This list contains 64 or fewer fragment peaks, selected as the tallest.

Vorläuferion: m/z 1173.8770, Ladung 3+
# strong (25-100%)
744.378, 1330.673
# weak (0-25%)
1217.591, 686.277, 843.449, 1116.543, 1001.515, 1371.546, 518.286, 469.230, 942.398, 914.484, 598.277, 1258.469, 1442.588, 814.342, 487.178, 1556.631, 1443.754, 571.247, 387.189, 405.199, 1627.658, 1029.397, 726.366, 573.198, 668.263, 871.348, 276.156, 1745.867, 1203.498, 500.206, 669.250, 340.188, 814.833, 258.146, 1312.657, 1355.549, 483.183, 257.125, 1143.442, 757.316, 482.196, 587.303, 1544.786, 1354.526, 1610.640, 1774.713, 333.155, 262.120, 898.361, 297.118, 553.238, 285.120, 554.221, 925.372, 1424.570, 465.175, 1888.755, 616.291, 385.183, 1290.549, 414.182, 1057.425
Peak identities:
ion	m/z
y2 +EK	276.156
y3 +E	405.199
y4 +L	518.286
y6 +PE	744.378
y7 +V	843.449
y8 +A	914.484
y9 +S	1001.515
y10 +D	1116.543
y11 +T	1217.591
y12 +L	1330.673
y13 +I	1443.754
y14 +T	1544.786
y16 +NS	1745.867
b3 +AQG	257.125
b5 +GA	385.183
b6 +D	500.206
b7 +A	571.247
b8 +D	686.277
b10 +PD	898.361
b11 +M	1029.397
b12 +N	1143.442
b13 +D	1258.469
b14 +L	1371.546
b15 +A	1442.588
b16 +N	1556.631
b17 +A	1627.658
b18 +F	1774.713
b19 +N	1888.755
y2-18	258.146
y3-18	387.189
y6-18	726.366
y12-18	1312.657
b4-17	297.118
b6-18	482.196
b6-17	483.183
b7-18	553.238
b7-17	554.221
b8-18	668.263
b8-17	669.250
b14-17	1354.526
b15-18	1424.570
b17-17	1610.640
internal FN	262.120
internal NAF	333.155
internal PEL	340.188
internal PELE	469.230
internal PDMND	573.198
Putative peptide: AQGGADADPDMNDLANAFNSTILTDSAVPELEEK (prob. 99%)
Chemical formula: C147H231N39O59S
Monoisotopic mass: 3518.5995 Da
Share of listed intensity explained: 88%
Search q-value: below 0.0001
From protein: Ribosome assembly protein 1 (SMACR_00094, A0A8S8ZSA5)
Residues: 473-506
Neutral mass: 3518.609 Da
Order taken from the database: A1-G3, G4-A5, P9-D10, P29-E30, E33-K34

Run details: Sample source (organism): Sordaria macrospora. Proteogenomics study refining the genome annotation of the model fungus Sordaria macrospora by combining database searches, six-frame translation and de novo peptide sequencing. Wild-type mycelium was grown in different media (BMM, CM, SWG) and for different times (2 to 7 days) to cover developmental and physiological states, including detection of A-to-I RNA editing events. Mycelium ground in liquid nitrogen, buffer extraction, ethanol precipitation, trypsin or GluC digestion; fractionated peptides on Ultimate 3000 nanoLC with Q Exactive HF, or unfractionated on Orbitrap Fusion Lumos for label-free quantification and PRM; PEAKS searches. Sample conditions: strain: R19027 (wild type); genotype: wild type; genome: PRJNA391581; material: mycelium; time: 7 days; medium: BMM liquid medium; method: trypsin digestion, pH 8. Protease for the digest: trypsin.